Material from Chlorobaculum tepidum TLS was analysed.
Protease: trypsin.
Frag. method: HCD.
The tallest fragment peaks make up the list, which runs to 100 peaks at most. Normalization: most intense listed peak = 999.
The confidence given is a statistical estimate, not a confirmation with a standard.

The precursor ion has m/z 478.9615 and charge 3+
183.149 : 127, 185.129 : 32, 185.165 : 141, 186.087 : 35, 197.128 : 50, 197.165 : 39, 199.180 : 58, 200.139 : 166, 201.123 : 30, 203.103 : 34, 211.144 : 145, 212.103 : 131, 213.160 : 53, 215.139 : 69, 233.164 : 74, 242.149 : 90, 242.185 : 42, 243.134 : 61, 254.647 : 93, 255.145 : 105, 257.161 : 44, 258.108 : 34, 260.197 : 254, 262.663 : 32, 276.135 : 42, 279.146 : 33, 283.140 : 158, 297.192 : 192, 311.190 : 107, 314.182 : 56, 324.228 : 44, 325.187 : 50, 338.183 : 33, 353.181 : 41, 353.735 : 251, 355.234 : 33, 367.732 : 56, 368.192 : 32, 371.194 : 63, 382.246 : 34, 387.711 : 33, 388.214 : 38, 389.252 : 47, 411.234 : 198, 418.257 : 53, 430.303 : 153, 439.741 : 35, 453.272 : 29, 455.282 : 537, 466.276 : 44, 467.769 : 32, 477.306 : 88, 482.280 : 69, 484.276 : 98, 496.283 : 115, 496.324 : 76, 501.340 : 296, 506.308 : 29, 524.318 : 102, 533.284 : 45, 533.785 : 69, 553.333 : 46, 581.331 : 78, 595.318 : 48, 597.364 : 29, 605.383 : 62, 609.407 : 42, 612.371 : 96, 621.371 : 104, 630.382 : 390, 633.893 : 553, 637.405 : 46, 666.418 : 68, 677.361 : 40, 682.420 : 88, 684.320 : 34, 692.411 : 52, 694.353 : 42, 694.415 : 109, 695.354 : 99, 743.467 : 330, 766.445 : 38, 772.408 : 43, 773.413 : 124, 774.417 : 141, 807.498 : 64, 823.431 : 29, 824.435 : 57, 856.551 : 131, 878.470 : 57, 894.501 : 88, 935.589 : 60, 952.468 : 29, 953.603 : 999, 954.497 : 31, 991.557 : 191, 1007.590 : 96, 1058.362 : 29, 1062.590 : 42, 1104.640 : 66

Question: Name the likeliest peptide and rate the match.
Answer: {"APGGAKPLIEAGLLK": "99%"}

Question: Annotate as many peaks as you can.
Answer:
y2 +LK: 260.197
y4 +GL: 430.303
y5 +A: 501.340
y6 +E: 630.382
y7 +I: 743.467
y8 +L: 856.551
y9 +P: 953.603
y9++: 477.306
y12++ +GAK: 605.383
y13++ +G: 633.893
y14++ +P: 682.420
y14+++: 455.282
b4: 283.140
b8: 692.411
b10++ +IE: 467.769
b12 +AG: 1062.590
y2-H2O: 242.185
y6-H2O: 612.371
y9-H2O: 935.589
a4: 255.145
internal-GGA: 186.087
internal-PGG: 212.103
internal-AGL: 242.149
internal-GAK: 257.161
internal-EAG: 258.108
internal-AKP: 297.192
internal-GGAK: 314.182
internal-PLI: 324.228
internal-AGLL: 355.234
internal-IEAG: 371.194
internal-PGGAK: 411.234
internal-PLIE: 453.272
internal-PLIEAG: 581.331